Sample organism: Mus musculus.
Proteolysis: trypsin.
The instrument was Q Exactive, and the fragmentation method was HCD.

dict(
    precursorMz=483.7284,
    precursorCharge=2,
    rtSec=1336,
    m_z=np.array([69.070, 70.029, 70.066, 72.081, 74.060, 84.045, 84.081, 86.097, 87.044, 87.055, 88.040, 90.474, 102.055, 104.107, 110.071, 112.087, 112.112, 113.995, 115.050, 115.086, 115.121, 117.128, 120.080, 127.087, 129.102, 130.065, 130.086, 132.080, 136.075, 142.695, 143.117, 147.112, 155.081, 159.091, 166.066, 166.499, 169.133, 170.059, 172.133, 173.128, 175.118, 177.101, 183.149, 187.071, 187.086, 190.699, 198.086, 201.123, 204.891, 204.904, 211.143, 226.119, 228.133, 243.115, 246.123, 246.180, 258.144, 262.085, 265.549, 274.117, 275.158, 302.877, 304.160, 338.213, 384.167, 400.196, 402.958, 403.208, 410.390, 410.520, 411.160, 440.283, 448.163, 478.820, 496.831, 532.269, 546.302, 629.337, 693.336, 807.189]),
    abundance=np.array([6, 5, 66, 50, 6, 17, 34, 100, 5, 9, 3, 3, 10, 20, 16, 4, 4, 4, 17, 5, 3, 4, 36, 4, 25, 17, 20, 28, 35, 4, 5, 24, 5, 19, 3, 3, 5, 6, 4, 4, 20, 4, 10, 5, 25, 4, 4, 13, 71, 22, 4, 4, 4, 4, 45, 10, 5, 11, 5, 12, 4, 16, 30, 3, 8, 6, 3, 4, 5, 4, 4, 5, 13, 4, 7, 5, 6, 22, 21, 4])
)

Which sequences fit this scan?
SWM(ox)NWVK
Confidence: 95%
Other contenders: none close

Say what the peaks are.
72.081 imm. V | 246.123 a2 | 84.081 imm. K-NH3 | 129.102 y1-H2O | 147.112 y1 | 629.337 y5-CH4SO | 693.336 y5 | 130.086 y1-NH3 | 159.091 imm. W | 274.117 b2 | 246.180 y2 | 87.055 imm. N | 546.302 y4

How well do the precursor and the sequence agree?
Taking 483.7287 as the calculated m/z, the error equals -0.7 ppm.

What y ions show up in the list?
y1, y2, y4 and y5.

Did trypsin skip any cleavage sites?
None.